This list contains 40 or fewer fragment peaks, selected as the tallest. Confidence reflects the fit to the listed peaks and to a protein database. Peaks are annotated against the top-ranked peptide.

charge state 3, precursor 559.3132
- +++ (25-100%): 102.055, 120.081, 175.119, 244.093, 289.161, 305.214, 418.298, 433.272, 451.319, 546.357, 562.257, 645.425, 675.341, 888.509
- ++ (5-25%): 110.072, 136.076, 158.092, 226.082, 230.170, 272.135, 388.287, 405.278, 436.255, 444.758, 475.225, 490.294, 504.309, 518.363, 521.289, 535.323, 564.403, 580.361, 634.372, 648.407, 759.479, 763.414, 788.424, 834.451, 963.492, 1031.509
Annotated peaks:
102.055  imm E
158.092  y1-NH3
175.119  y1
226.082  internal-NE-H2O
244.093  internal-NE
272.135  y2-NH3
289.161  y2
305.214  whole tag
405.278  a1
433.272  b1
475.225  y4
518.363  a2
546.357  b2
562.257  y5
645.425  b3
675.341  y6
788.424  y7
888.509  b5
1031.509  y9
Interpretation: [TMTpro]-QLVNEIISGENR
Assignment confidence: very high
Elemental formula: C65[13C]7H123N19[15N]2O24 | Calculated mass: 1674.9225 Da | Precursor error: -2.8 ppm | Share of listed intensity explained: 60% | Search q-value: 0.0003 | Neutral mass: 1674.918 Da | Residues the ladder does not order: N4-E5, G9-E10

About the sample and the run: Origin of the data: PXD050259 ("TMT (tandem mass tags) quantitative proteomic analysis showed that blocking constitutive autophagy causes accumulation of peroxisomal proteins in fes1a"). The sample material stems from Arabidopsis thaliana. Peptides were generated by digestion with trypsin. MS instrument: Q Exactive HF | fragmentation: HCD.